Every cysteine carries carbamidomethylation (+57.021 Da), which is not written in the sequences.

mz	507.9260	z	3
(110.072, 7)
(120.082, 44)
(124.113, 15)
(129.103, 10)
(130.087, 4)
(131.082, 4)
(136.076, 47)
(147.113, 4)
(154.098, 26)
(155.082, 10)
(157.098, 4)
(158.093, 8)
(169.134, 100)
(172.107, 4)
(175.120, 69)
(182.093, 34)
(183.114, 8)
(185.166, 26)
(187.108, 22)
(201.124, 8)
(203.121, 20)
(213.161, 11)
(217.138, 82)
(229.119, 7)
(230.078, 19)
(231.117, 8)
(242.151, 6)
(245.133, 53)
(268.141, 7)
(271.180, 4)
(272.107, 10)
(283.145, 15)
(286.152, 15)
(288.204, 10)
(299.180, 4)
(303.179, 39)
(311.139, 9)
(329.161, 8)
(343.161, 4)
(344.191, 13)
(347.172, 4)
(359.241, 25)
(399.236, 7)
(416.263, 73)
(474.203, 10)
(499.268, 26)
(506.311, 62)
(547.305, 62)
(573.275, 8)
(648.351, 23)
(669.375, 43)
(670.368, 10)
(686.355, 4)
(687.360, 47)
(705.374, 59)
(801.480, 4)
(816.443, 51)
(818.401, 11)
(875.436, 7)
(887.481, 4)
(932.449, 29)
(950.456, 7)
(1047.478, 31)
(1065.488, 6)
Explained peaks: 175.12 y1, 303.18 y2, 416.26 y3, 547.31 y4, 648.35 y5, 705.37 y6, 950.46 y9, 1065.49 y10, 245.13 b2, 686.36 b7, 158.09 y1-NH3, 286.15 y2-NH3, 399.24 y3-NH3, 687.36 y6-H2O, 818.40 y7-H2O, 932.45 y9-H2O, 1047.48 y10-H2O, 217.14 a2, 185.17 int VL-CO, 201.12 int LD-CO, 203.12 int MV-CO, 213.16 int VL, 229.12 int LD, 230.08 int DGG, 231.12 int MV, 242.15 int IQ, 343.16 int LDGG
Sequence: IMVLDGGMGTMIQR
Posterior probability: 99%
Mods: none
Chemical formula: C63H112N18O19S3
Error: +3.2 ppm
Bond coverage: 10 of 13
Protein match: Methionine synthase (MTR, Q99707)
Location: 30-43
Taxon: Homo sapiens
Likely also present: QAFYFALR/2 at m/z 508.27, with 288.20 y2, 347.17 b3, 359.24 y3, 506.31 y4, 669.38 y5, 816.44 y6, 887.48 y7

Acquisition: Organism of origin: Homo sapiens. Enzyme: trypsin. How were the ions fragmented? By HCD.